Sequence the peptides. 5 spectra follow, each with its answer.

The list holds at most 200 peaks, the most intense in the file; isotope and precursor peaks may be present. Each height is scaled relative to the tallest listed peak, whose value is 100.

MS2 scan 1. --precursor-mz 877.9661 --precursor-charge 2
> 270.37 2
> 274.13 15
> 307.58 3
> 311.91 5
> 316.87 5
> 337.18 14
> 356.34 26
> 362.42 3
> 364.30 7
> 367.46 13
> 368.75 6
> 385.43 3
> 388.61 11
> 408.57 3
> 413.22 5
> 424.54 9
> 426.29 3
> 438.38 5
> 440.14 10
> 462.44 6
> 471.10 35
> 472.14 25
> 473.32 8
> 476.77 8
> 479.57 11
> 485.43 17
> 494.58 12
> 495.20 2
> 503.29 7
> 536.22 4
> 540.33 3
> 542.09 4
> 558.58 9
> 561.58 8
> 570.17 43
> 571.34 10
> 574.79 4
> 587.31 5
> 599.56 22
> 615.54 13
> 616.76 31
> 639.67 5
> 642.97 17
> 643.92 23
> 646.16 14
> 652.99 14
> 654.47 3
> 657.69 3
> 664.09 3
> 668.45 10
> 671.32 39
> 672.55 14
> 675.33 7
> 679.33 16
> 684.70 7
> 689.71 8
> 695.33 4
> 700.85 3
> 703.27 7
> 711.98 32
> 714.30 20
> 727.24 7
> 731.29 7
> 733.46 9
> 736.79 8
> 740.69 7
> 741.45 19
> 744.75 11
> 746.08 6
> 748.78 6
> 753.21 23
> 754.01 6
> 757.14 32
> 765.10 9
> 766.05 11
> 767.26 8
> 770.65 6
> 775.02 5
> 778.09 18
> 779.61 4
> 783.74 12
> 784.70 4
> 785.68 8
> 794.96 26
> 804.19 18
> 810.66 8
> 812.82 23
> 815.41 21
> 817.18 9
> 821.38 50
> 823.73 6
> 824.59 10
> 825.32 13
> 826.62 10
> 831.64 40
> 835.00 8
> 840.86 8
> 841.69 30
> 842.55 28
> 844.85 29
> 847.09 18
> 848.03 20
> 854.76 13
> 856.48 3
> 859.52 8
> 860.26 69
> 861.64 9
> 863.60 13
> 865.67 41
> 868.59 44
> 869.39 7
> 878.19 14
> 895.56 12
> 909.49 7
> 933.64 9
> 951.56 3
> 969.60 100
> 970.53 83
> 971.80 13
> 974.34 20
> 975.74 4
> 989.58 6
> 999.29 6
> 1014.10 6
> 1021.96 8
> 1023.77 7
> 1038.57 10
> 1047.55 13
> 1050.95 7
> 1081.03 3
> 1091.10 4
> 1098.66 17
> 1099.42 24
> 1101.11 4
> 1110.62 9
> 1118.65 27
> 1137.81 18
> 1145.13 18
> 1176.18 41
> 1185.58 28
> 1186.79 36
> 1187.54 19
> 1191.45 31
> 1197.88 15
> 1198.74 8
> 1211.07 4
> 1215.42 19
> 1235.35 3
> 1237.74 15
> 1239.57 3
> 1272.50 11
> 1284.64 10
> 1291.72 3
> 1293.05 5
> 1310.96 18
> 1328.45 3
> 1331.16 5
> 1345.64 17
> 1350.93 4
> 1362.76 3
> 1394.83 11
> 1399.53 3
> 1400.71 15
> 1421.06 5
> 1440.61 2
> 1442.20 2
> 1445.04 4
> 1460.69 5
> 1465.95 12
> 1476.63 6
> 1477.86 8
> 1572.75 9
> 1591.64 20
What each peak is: y4 = 503.29, y9 = 969.60, y11 +TD = 1185.58, y12 +V = 1284.64, y12(2+) = 642.97, y14(2+) +ID = 757.14, y15(2+) +E = 821.38, b3 +(ac)-AEI = 356.34, b4 +D = 471.10, b5 +V = 570.17, b6 +T = 671.32, b10 = 1110.62, y9-18 = 951.56, precursor-18(2+) = 868.59, b5 13C = 571.34
Suggested sequence: (ac)-AEIDVTDPQVAADLKK
Match confidence: near certain
PTMs: acetylation on the N-terminus
Formula: C76H127N19O28
Error: +4.5 ppm
Protein's organism: Serendipita vermifera
Order taken from the database: P8-V10, D13-K16

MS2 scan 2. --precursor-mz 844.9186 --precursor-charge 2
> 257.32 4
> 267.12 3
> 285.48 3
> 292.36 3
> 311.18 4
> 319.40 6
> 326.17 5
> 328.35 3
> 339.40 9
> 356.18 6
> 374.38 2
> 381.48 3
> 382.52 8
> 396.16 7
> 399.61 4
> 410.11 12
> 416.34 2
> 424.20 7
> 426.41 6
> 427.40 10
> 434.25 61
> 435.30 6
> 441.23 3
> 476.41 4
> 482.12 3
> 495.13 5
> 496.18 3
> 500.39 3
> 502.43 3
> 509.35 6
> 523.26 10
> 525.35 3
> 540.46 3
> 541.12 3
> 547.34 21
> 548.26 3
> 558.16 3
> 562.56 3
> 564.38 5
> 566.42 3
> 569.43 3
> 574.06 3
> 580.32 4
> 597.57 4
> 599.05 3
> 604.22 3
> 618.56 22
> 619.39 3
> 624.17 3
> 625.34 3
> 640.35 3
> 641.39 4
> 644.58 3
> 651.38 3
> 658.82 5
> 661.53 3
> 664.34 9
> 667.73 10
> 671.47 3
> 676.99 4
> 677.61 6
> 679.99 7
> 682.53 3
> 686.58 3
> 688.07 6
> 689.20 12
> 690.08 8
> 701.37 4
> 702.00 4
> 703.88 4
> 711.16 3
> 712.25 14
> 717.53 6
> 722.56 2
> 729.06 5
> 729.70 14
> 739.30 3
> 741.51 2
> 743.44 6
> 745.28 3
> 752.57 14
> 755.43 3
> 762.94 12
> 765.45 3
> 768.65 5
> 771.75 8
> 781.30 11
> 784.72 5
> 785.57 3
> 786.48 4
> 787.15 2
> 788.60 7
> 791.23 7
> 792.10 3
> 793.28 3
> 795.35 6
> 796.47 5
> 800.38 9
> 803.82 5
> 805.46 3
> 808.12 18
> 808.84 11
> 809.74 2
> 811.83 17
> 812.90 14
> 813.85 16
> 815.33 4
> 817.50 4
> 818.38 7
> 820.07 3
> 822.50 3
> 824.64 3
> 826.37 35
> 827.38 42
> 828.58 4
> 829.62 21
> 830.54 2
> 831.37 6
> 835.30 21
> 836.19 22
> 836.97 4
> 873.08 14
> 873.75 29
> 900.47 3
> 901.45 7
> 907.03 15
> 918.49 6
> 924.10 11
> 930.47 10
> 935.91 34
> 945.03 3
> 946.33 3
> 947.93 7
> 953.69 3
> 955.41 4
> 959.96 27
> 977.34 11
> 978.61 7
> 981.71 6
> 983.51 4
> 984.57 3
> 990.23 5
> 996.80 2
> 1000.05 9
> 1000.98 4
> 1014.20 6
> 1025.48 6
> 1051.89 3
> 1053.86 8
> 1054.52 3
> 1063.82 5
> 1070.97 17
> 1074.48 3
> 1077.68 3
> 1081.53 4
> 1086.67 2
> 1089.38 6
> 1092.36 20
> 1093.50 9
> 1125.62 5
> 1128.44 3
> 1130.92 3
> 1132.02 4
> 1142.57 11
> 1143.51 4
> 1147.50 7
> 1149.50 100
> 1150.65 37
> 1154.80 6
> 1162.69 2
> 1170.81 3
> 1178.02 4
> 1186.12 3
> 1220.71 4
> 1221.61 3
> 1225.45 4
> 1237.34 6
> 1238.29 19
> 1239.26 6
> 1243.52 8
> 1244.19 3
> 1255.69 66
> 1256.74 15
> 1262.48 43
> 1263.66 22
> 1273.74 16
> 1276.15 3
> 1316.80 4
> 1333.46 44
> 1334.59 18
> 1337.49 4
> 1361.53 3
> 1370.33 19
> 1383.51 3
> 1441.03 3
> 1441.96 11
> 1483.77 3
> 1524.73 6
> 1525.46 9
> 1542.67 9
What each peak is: y4 = 434.25, y5 +I = 547.34, y6 +A = 618.56, y7 +A = 689.20, y8 +Q = 817.50, y9 +C(cam) = 977.34, y10 +D = 1092.36, y11 +G = 1149.50, y12 +L = 1262.48, y13 +A = 1333.46, y15(2+) +AV = 752.57, b4 = 356.18, b5 +A = 427.40, b8 +LGD = 712.25, b12 = 1142.57, b13 +I = 1255.69, b16 +DAT = 1542.67, y10-18 = 1074.48, b5-17 = 410.11, b6-17 = 523.26, b7-17 = 580.32, b16-18 = 1524.73, y8-17 or y16-18(2+) = 800.38, precursor-18(2+) = 836.19, y4 13C = 435.30, y5 13C = 548.26, y6 13C = 619.39, y10 13C = 1093.50, b12 13C = 1143.51, y11 13C = 1150.65, b13 13C = 1256.74, y12 13C = 1263.66, y13 13C = 1334.59
Suggested sequence: ANAVALGDC(cam)QAAIDATK
Match confidence: near certain
PTMs: carbamidomethylation on C9
Formula: C69H117N21O26S
Error: +1.6 ppm
Protein's organism: Serendipita vermifera
Order taken from the database: A1-N2, A3-V4, D14-T16

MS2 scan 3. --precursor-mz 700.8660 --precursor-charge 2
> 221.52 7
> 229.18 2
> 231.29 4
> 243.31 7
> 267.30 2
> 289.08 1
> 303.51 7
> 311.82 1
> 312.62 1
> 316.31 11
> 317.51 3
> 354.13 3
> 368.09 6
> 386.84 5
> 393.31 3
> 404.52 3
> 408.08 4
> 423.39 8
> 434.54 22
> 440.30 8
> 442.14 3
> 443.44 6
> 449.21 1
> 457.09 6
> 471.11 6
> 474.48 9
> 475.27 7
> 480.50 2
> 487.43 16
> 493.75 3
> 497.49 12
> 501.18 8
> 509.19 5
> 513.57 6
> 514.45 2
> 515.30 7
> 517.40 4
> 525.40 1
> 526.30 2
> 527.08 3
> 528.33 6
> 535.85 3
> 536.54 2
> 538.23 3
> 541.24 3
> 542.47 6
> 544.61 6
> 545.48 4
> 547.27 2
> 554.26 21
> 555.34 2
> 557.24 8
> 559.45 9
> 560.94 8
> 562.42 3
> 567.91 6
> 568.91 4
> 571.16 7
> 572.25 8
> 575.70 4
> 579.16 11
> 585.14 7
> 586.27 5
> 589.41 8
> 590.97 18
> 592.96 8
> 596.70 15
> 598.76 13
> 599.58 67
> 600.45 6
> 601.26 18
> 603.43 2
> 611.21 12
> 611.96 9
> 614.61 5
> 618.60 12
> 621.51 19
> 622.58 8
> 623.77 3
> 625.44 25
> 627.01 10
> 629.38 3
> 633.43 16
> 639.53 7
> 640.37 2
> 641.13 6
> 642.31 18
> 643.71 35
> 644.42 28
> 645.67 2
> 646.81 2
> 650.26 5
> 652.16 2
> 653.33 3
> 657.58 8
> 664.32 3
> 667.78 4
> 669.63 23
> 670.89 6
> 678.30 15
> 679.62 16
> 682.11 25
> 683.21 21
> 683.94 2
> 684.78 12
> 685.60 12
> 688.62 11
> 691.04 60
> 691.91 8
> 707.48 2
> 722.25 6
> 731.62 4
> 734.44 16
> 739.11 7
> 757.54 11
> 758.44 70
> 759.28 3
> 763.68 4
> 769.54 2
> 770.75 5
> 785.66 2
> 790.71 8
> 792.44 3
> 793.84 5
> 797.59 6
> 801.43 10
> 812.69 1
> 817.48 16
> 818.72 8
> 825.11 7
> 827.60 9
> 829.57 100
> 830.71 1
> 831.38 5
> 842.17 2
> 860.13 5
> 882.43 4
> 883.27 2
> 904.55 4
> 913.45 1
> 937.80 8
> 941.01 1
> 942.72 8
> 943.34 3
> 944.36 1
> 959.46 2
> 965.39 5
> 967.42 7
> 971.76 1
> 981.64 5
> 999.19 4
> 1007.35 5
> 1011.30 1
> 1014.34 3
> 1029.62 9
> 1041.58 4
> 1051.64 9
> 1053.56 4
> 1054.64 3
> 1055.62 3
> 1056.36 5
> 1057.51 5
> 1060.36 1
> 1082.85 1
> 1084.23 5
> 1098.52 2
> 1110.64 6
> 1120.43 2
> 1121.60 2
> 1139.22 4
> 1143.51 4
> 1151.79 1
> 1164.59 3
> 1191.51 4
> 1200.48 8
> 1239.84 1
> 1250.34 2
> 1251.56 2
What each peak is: y3 +MQR = 434.54, y5 +PI = 644.42, y6 +N = 758.44, y7 +A = 829.57, y8 +I = 942.72, y9 +S = 1029.62, b2 +EL = 243.31, b6 = 643.71, b7 +N = 757.54, b5-18 = 554.26, b6-18 = 625.44, b5-18 13C = 555.34, y6 13C = 759.28, y7 13C = 830.71
Suggested sequence: ELESIANPIMQR
Match confidence: near certain
PTMs: none
Formula: C59H101N17O20S
Error: +3.2 ppm
Protein's organism: Serendipita vermifera
Order taken from the database: E1-L2, P8-I9, M10-R12

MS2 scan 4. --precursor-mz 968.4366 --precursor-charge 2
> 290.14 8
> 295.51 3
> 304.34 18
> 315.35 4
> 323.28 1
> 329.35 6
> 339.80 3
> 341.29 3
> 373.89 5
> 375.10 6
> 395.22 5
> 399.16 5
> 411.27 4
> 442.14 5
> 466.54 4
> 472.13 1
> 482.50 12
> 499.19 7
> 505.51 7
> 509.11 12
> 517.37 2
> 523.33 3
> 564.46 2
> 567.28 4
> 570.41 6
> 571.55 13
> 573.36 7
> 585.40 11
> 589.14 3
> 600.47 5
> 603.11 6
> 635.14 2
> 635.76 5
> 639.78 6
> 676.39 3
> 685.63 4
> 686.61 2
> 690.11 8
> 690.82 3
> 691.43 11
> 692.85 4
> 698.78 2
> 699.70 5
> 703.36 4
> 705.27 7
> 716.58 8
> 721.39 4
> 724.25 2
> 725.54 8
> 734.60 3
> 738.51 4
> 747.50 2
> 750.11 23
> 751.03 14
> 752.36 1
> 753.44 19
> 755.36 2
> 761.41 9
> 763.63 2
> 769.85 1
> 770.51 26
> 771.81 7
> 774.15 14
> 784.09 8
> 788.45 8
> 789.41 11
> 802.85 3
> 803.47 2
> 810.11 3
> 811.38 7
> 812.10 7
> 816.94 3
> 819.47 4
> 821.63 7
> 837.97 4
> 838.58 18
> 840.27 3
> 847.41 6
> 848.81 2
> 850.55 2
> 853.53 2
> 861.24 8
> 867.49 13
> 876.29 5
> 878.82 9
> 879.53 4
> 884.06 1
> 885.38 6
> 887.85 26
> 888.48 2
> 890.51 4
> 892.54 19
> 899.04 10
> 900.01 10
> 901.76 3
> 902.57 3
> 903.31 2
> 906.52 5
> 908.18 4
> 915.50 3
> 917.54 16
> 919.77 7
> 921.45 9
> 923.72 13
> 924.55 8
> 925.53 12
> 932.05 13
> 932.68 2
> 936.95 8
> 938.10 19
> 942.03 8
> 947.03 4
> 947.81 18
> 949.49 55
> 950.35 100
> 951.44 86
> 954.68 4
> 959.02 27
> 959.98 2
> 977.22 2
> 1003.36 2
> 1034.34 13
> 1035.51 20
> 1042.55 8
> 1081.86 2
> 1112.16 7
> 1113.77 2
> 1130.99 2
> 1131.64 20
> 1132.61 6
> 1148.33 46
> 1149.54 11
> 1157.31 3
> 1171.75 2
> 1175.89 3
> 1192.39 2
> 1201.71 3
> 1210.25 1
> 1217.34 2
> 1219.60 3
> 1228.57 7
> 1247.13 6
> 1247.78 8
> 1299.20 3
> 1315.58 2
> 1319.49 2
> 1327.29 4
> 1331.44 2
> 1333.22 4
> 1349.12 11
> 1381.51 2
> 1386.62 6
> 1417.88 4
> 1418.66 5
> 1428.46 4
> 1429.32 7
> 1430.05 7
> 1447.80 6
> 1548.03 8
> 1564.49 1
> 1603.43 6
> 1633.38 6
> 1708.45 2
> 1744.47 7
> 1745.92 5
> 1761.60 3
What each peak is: y5 = 603.11, y6 +S = 690.11, y7 +A = 761.41, y8 +D = 876.29, y9 +T = 977.22, y10 +G = 1034.34, y11 +N = 1148.33, b19 = 1761.60, b13-18 = 1157.31, b14-18 = 1228.57
Suggested sequence: ATAAGESTVNGTDASNDAQR
Match confidence: near certain
PTMs: none
Formula: C74H122N26O35
Error: +1.1 ppm
Protein's organism: Serendipita vermifera
Order taken from the database: A1-V9, N16-Q19

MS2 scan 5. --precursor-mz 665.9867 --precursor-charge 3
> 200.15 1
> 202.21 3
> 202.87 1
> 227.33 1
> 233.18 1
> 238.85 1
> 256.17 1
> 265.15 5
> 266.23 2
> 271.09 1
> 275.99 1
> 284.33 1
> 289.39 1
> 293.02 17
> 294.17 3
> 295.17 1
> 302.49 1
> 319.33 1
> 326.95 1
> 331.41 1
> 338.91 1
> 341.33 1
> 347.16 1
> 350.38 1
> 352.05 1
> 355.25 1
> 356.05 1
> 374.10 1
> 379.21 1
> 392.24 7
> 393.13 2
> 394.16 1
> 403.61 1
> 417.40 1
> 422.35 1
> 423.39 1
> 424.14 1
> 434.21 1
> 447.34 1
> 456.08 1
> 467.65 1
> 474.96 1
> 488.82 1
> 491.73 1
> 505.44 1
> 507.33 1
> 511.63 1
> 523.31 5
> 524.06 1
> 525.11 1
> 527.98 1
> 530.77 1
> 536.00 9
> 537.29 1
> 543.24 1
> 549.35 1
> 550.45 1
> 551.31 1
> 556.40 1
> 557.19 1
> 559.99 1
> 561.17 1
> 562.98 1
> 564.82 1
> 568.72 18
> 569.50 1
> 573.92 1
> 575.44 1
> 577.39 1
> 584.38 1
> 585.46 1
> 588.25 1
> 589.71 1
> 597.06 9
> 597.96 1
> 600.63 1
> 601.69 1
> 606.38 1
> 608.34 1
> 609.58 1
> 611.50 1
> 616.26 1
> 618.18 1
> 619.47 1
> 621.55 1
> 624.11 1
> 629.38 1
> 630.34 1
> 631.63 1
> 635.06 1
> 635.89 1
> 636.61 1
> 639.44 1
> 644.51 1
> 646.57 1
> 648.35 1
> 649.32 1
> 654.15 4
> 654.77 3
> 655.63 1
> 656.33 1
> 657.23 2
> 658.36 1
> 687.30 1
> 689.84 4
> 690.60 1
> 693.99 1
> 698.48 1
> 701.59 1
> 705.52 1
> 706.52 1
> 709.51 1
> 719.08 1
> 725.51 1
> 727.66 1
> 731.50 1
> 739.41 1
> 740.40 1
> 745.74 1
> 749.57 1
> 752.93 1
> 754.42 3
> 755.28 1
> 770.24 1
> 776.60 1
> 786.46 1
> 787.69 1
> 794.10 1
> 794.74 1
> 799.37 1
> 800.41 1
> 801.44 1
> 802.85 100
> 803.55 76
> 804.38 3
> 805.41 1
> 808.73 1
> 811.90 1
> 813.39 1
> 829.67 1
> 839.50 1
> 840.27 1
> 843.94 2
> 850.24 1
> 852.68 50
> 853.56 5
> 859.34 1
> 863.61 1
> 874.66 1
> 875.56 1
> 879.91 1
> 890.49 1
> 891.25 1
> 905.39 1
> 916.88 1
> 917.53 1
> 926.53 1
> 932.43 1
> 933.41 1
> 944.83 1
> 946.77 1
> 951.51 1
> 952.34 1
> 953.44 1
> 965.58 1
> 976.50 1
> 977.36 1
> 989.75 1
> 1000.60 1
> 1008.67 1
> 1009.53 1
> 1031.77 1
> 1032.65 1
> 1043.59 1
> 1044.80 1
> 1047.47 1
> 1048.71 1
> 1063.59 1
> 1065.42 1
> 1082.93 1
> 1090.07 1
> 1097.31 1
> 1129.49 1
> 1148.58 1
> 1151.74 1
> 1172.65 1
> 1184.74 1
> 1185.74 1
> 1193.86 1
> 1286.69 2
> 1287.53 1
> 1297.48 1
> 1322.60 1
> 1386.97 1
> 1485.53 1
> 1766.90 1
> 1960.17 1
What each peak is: y10(2+) = 523.31, y11(2+) +F = 597.06, y13(2+) +SV = 689.84, y14(2+) +E = 754.42, y15(2+) +P = 802.85, y15(3+) = 536.00, y16(2+) +V = 852.68, y16(3+) = 568.72, b2 +YE = 293.02, b3 +V = 392.24, a2 = 265.15, b3 13C = 393.13
Suggested sequence: YEVPESVFPRPSSSDGSR
Match confidence: very likely
PTMs: none
Formula: C86H130N24O31
Error: +2.4 ppm
Protein's organism: Serendipita vermifera
Order taken from the database: Y1-E2, S6-V7, P9-R18

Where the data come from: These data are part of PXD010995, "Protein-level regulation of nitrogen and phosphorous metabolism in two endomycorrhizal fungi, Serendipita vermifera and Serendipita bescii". The biological material was derived from Serendipita vermifera MAFF 305830. Fungal material lysed in SDS buffer, proteins TCA-precipitated, denatured, reduced and trypsin-digested; peptides analysed by two-dimensional LC-MS/MS on an LTQ Orbitrap. Cleaved with trypsin. Expect fragment mass errors of up to 0.5 m/z.